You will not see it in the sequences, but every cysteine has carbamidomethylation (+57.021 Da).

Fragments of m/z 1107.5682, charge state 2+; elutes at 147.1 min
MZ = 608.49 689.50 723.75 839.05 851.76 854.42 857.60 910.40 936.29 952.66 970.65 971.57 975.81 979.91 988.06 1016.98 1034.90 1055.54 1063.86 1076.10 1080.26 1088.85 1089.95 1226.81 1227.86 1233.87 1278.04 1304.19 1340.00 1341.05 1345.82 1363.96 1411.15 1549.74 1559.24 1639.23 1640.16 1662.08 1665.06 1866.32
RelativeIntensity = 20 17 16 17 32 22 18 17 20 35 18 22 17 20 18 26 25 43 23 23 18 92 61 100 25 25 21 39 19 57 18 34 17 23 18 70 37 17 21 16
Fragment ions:
- y10, 1226.81
- y14, 1639.23
- y14 13C, 1640.16
- b12, 1363.96
- y7, 851.76
- y10 13C, 1227.86
- b11-NH3, 1233.87
- b9-NH3, 971.57
- y5, 608.49
- y11, 1340.00
- b12-H2O, 1345.82
- b8-H2O, 857.60
- b9-H2O, 970.65
- y12, 1411.15
- y6, 723.75
Top hit: TM[Oxidation]TIINNAIDFIQDNYALK (90%)
Modified residues: oxidation on M2
Precursor mass error: +8.1 ppm
Residues the ladder does not order: T1-I5, D10-I12, N15-K19

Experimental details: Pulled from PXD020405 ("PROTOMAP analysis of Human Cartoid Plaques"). The sample material stems from Homo sapiens. The study compares the proteome of ruptured (ulcerated) regions of human carotid atherosclerotic plaques with stable plaque tissue from the same specimens, using the PROTOMAP approach. Sample conditions: material: carotid atherosclerotic plaque tissue; clinical group: carotid atherosclerosis; method: SDS-PAGE in-gel tryptic digest, label-free LC-MS/MS; fraction: gel band 2. Proteolysis was carried out with trypsin. Fragmentation technique: CID. Fragment tolerance: 0.5 m/z.